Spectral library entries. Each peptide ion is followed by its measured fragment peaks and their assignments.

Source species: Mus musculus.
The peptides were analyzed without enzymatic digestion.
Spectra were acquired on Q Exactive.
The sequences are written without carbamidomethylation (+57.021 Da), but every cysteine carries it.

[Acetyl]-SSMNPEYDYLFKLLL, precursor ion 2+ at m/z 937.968
104.051; 748 immonium M
120.081; 383 immonium F
120.430; 47
129.102; 999
132.102; 56 y1+
136.076; 222 immonium Y
155.070; 157
159.091; 59
183.148; 55
191.085; 228
197.164; 94
199.072; 319 b2-H2O+
199.109; 51
199.181; 131
217.082; 168 b2+
219.080; 184
227.102; 275
227.175; 98 y2-H2O+
245.186; 291 y2+
246.091; 249
272.124; 65
276.171; 328
296.124; 57
302.117; 69
320.127; 305 a3+
330.112; 274 b3-H2O+
333.124; 432 internal-SMN
348.121; 370 b3+
355.271; 53 internal-KLL
358.211; 44
389.255; 104 internal-LFK
390.165; 92 internal-PEY
392.181; 58 internal-DYL
417.146; 58
426.145; 178
462.165; 188 b4+
486.366; 197 y4+
502.341; 156 internal-LFKL
505.194; 650 internal-PEYD
555.805; 48
576.792; 92
619.233; 49
640.269; 48
641.257; 56
665.400; 65
668.251; 113 internal-PEYDY
671.231; 58 b6-NH3+
688.257; 73 b6+
700.579; 56
707.382; 74 y11++
781.332; 140
928.403; 213
943.493; 71
966.353; 78 b8+
1056.507; 127
1129.401; 177 b9+
1169.595; 484
1170.570; 284
1242.479; 90 b10+
1282.646; 198
1283.627; 355
1413.730; 343
1630.725; 128 b13+
1631.768; 101
Match confidence: confident